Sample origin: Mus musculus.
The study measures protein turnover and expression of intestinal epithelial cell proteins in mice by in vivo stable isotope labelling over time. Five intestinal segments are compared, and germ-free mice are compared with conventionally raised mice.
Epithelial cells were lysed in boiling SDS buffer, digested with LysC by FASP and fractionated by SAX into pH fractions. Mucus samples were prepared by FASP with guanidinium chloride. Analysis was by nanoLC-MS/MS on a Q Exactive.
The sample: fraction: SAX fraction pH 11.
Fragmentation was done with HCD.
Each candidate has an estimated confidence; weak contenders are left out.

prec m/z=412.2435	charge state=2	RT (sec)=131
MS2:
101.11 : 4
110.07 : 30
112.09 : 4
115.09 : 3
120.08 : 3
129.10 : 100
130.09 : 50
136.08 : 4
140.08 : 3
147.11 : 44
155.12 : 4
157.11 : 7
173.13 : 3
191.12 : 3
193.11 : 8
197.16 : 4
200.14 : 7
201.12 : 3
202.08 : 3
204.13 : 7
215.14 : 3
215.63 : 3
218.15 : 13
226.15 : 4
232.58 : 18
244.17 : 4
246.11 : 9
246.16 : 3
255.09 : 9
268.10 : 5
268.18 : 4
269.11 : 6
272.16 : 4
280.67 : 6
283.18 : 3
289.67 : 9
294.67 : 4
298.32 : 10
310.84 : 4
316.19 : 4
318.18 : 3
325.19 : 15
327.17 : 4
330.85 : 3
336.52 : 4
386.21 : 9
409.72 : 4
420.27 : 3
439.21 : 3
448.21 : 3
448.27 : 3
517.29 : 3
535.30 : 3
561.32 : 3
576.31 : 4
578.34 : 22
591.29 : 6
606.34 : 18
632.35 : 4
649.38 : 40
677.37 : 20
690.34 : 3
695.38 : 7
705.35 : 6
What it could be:
  RKYSAAK (prob. 99%)
Molecular formula: C36H62N12O10; Theoretical neutral mass: 822.4712 Da; Explained intensity: 57%; Backbone bonds with an ion: 4 of 6; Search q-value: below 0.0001; Protein match: Large ribosomal subunit protein eL6 (Rpl6, P47911); Residues: 78-84; Order not shown by the fragments: R1-Y3
Labelled peaks: 147.11 is y1; 218.15 is y2; 448.27 is b3; 535.30 is b4; 606.34 is b5; 677.37 is b6; 129.10 is y1-H2O; 130.09 is y1-NH3; 200.14 is y2-H2O; 201.12 is y2-NH3; 268.18 is b2-NH3; 517.29 is b4-H2O; 294.67 is b5-H2O++; 420.27 is a3; 578.34 is a5; 649.38 is a6; 101.11 is imm. K; 112.09 is imm. R-NH3; 136.08 is imm. Y